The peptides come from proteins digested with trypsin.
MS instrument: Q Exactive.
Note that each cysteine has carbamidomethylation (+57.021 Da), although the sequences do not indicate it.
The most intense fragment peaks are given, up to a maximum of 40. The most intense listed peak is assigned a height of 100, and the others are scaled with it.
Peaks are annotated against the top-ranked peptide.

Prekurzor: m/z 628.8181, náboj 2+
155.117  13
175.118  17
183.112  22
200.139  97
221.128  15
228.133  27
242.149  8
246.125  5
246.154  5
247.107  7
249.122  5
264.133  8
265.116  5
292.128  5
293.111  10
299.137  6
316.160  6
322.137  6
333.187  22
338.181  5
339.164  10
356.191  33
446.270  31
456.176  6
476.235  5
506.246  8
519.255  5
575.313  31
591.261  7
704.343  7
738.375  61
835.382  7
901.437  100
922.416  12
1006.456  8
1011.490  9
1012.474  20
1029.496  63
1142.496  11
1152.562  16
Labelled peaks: 175.118 [y1+] | 200.139 [a2+] | 228.133 [b2+] | 242.149 [int LQ] | 246.154 [y2+] | 264.133 [int QY-CO] | 265.116 [int YE-CO] | 292.128 [int QY] | 293.111 [int YE] | 316.160 [y3-NH3+] | 333.187 [y3+] | 338.181 [b3-H2O+] | 339.164 [b3-NH3+] | 356.191 [b3+] | 446.270 [y4+] | 456.176 [int YYE] | 506.246 [y8-H2O++] | 519.255 [b4+] | 575.313 [y5+] | 738.375 [y6+] | 901.437 [y7+] | 1012.474 [y8-NH3+] | 1029.496 [y8+]
First choice: NLQYYEISAR
Match probability: 0.99
Alternative assignments: none
Formula: C56H85N15O18 | Calculated mass: 1255.6197 Da | Precursor mass error: +1.5 ppm | Intensity explained: 78% | Bonds covered: 8 of 9 | Precursor neutral mass: 1255.622 Da